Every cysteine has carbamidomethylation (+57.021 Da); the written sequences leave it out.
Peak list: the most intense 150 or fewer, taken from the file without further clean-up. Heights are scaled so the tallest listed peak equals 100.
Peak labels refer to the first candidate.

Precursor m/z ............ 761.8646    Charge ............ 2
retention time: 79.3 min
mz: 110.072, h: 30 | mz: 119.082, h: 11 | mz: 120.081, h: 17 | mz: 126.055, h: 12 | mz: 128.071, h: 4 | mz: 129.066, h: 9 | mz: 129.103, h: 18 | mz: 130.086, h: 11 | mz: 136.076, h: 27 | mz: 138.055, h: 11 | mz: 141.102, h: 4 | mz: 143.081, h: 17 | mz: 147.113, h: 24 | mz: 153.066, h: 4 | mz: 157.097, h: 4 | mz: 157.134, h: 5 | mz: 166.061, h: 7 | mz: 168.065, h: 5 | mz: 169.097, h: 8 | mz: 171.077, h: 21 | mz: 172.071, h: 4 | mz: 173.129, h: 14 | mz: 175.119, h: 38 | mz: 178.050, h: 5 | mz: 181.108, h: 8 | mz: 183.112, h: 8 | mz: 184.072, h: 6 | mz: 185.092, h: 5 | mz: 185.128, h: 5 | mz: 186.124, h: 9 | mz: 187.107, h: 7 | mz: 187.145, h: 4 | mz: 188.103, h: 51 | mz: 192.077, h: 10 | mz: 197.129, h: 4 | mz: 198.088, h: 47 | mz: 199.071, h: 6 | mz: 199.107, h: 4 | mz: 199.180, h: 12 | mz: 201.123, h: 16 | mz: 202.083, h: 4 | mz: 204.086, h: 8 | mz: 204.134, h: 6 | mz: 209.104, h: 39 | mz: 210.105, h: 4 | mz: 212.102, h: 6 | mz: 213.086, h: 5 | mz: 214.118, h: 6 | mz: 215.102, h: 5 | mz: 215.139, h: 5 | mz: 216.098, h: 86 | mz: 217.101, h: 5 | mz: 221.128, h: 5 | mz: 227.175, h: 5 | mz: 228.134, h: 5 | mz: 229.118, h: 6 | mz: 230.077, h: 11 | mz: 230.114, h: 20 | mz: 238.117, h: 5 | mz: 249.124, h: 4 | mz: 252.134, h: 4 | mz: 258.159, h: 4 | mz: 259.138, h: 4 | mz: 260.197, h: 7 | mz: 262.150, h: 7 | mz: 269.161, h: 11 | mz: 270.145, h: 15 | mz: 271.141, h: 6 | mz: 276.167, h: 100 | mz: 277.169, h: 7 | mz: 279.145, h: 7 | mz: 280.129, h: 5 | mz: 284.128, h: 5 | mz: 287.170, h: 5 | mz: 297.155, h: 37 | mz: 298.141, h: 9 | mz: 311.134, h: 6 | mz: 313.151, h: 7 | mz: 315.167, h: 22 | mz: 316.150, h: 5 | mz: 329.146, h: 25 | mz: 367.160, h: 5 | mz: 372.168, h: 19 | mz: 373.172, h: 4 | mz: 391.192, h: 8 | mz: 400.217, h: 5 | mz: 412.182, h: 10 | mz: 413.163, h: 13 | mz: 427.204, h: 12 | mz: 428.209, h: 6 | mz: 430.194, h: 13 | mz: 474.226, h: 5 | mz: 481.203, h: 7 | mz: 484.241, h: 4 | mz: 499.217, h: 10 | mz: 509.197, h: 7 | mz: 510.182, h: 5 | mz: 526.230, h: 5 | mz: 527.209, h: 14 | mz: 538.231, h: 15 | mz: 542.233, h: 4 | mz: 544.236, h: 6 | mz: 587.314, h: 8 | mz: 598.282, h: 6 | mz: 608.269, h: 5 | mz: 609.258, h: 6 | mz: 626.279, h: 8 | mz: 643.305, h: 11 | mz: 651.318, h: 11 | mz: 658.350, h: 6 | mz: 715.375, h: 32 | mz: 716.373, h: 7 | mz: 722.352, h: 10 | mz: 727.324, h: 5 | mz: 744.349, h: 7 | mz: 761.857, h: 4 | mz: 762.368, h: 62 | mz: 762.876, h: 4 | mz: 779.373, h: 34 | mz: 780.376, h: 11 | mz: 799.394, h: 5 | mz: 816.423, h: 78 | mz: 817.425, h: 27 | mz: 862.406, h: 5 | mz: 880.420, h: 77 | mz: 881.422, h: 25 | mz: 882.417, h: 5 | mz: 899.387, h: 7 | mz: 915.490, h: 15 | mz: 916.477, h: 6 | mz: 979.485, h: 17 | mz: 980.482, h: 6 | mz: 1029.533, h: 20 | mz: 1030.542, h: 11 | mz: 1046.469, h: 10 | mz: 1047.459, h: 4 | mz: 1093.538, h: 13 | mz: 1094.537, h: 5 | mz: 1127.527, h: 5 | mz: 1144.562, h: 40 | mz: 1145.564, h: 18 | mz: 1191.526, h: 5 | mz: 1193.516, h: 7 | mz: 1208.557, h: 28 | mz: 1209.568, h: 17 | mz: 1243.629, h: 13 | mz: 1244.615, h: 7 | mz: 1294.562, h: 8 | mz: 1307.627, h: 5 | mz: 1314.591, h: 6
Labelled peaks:
m/z 175.119: y_1 +R
m/z 276.167: y_2 +T
m/z 391.192: y_3 +D
m/z 538.231: y_4 +M(+15.99)
m/z 651.318: y_5 +I
m/z 722.352: y_6 +A
m/z 779.373: y_7 +G
m/z 880.420: y_8 +T
m/z 979.485: y_9 +V
m/z 1093.538: y_10 +N
m/z 1208.557: y_11 +D
m/z 1307.627: y_12 +V
m/z 216.098: b_2 +NT
m/z 315.167: b_3 +V
m/z 430.194: b_4 +D
m/z 544.236: b_5 +N
m/z 643.305: b_6 +V
m/z 744.349: b_7 +T
m/z 258.159: y_2-H2O
m/z 259.138: y_2-NH3
m/z 587.314: y_5-CH4SO
m/z 658.350: y_6-CH4SO
m/z 715.375: y_7-CH4SO
m/z 816.423: y_8-CH4SO
m/z 862.406: y_8-H2O
m/z 915.490: y_9-CH4SO
m/z 1029.533: y_10-CH4SO
m/z 1144.562: y_11-CH4SO
m/z 1191.526: y_11-NH3
m/z 1243.629: y_12-CH4SO
m/z 198.088: b_2-H2O
m/z 199.071: b_2-NH3
m/z 297.155: b_3-H2O
m/z 298.141: b_3-NH3
m/z 412.182: b_4-H2O
m/z 413.163: b_4-NH3
m/z 526.230: b_5-H2O
m/z 527.209: b_5-NH3
m/z 626.279: b_6-NH3
m/z 727.324: b_7-NH3
m/z 188.103: a_2
m/z 287.170: a_3
m/z 761.857: parent 2+
m/z 129.066: int(GA)
m/z 157.134: int(AI-CO)
m/z 173.129: int(TV-CO)
m/z 183.112: int(TV-H2O)
m/z 185.128: int(AI)
m/z 186.124: int(NV-CO)
m/z 187.107: int(VD-CO)
m/z 201.123: int(TV)
m/z 202.083: int(DN-CO)
m/z 212.102: int(TGA-H2O)
m/z 214.118: int(NV)
m/z 215.102: int(VD)
m/z 230.077: int(DN)
m/z 230.114: int(TGA)
m/z 316.150: int(TVD)
m/z 329.146: int(VDN)
m/z 217.101: b_2 isotope
m/z 277.169: y_2 isotope
m/z 716.373: y_7-CH4SO isotope
m/z 780.376: y_7 isotope
m/z 817.425: y_8-CH4SO isotope
m/z 881.422: y_8 isotope
m/z 980.482: y_9 isotope
m/z 1030.542: y_10-CH4SO isotope
m/z 1094.537: y_10 isotope
m/z 1145.564: y_11-CH4SO isotope
m/z 1209.568: y_11 isotope
Leading candidate: NTVDNVTGAIM(+15.99)DTR (0.99)
Mods: oxidation on M11 | Molecular formula: C60H103N19O25S | Calculated monoisotopic mass: 1521.7093 Da | Mass error: +3.5 ppm | Intensity explained: 63% | Cleavages seen: 12 of 13 | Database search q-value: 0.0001 | Taxon: Caenorhabditis elegans | Order not fixed by the main ion series: N1-T2

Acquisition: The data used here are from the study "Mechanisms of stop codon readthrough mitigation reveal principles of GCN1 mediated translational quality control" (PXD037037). The study covers Caenorhabditis elegans and Homo sapiens. Proteins were proteolysed with trypsin. MS2 spectra: HCD, acquired on Q Exactive HF.